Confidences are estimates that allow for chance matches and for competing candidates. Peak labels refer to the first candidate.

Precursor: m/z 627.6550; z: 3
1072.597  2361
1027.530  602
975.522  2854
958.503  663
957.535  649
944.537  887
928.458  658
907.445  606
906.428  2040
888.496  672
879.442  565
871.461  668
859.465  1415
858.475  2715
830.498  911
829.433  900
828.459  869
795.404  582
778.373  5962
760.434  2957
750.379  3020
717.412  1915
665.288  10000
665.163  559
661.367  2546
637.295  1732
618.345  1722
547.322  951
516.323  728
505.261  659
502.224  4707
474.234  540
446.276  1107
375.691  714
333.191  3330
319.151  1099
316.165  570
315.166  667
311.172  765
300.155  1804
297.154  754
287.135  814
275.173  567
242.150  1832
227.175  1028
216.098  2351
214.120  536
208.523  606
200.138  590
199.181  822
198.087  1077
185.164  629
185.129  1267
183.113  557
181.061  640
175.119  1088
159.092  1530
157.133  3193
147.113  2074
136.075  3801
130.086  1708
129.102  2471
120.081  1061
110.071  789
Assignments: 129.102: y1-18; 130.086: y1-17; 136.075: imm(Y); 147.113: y1; 159.092: imm(W); 198.087: QS-18 internal; 214.120: VN internal; 216.098: QS internal; 242.150: LQ internal; 297.154: SQV-18 internal; 315.166: SQV internal; 316.165: y2-17; 333.191: y2; 446.276: y3; 474.234: a4; 502.224: b4; 547.322: y4; 637.295: a5; 661.367: y5; 665.288: b5; 750.379: a6; 760.434: y6; 778.373: b6; 871.461: y7-17; 888.496: y7; 906.428: b7; 958.503: y8-17; 975.522: y8
Interpretation: SREEYLQSQVNTLWK
Match probability: 0.99
Other contenders: none
Mass error: +0.2 ppm
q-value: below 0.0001
Observed mass: 1879.943 Da
Stretches of unproven order: S1-E4

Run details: The proteins underwent trypsin digestion. Spectra from Q Exactive, fragmentation method HCD.